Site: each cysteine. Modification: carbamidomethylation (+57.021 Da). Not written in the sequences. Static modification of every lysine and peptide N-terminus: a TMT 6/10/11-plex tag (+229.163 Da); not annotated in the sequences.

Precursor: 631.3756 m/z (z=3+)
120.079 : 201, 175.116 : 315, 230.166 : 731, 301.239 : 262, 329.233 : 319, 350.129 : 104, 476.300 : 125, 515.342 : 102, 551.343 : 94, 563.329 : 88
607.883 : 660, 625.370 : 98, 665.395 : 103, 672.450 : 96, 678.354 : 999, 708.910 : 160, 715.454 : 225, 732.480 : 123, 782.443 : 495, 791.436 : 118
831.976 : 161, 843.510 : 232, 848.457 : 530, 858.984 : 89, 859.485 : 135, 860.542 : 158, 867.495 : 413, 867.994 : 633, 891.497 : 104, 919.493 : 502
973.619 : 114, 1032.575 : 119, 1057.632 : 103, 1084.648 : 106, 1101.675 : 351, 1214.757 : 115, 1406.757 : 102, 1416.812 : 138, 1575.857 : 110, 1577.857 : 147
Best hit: VFSDIGAIQSLKR
Reliability: 99%
Modified residues: only the fixed ones
Elemental formula: C80[13C]8H148N20[15N]2O23
Explained intensity: 80%
Backbone bonds with an ion: 10 of 12
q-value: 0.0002
Protein match: NAD(+) hydrolase SARM1 (Sarm1, Q6PDS3)
Explained peaks:
120.079 : 201 "imm F", 175.116 : 315 "y1", 230.166 : 731 "intact tag", 301.239 : 262 "a1", 329.233 : 319 "b1", 350.129 : 104 "internal FSD", 476.300 : 125 "b2", 515.342 : 102 "y2-NH3", 551.343 : 94 "y8++", 563.329 : 88 "b3"
607.883 : 660 "y9++", 625.370 : 98 "p-H2O+++", 665.395 : 103 "y10++", 672.450 : 96 "n/a", 678.354 : 999 "b4", 708.910 : 160 "y11++", 715.454 : 225 "y4-NH3", 732.480 : 123 "y4", 782.443 : 495 "y12++", 791.436 : 118 "b5"
831.976 : 161 "n/a", 843.510 : 232 "y5-NH3", 848.457 : 530 "b6", 858.984 : 89 "n/a", 859.485 : 135 "n/a", 860.542 : 158 "y5", 867.495 : 413 "n/a", 867.994 : 633 "n/a", 891.497 : 104 "a7", 919.493 : 502 "b7"
973.619 : 114 "y6", 1032.575 : 119 "b8", 1057.632 : 103 "n/a", 1084.648 : 106 "y8-NH3", 1101.675 : 351 "y8", 1214.757 : 115 "y9", 1406.757 : 102 "n/a", 1416.812 : 138 "y11", 1575.857 : 110 "n/a", 1577.857 : 147 "n/a"

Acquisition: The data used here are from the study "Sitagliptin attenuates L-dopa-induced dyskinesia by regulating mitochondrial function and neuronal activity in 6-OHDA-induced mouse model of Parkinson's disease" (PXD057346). The biological source of the sample is Mus musculus. Sample details: run type: fraction series; material: striatum; mixed conditions: vehicle + L-dopa and sitagliptin + L-dopa; fraction: fraction 03. Protein cleavage by trypsin. Fragmentation: HCD; instrument: Orbitrap Exploris 240.